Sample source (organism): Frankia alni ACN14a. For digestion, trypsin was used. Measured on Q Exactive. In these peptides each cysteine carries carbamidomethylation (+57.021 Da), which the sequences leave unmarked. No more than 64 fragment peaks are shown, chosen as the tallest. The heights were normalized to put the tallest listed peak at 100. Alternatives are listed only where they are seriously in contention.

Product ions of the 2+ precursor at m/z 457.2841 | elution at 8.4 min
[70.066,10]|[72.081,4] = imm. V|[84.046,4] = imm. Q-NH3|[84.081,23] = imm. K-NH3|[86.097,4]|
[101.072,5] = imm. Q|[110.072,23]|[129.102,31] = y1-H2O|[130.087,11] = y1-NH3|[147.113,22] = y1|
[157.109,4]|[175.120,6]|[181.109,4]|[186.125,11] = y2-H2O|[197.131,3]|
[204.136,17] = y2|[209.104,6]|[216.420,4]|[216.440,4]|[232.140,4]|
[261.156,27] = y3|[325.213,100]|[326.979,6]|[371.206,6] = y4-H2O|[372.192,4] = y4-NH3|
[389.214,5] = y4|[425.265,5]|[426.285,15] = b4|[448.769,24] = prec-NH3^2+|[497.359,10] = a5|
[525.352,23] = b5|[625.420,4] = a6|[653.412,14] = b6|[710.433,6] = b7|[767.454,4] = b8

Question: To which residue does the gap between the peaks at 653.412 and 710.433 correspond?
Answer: The observed gap, 57.021, agrees with the residue mass of glycine (G), 57.021.

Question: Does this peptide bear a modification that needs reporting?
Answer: None to report.

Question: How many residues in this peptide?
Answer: Number of residues: 9.

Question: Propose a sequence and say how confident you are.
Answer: {"RVVAVQGGK": "confident, 99%"}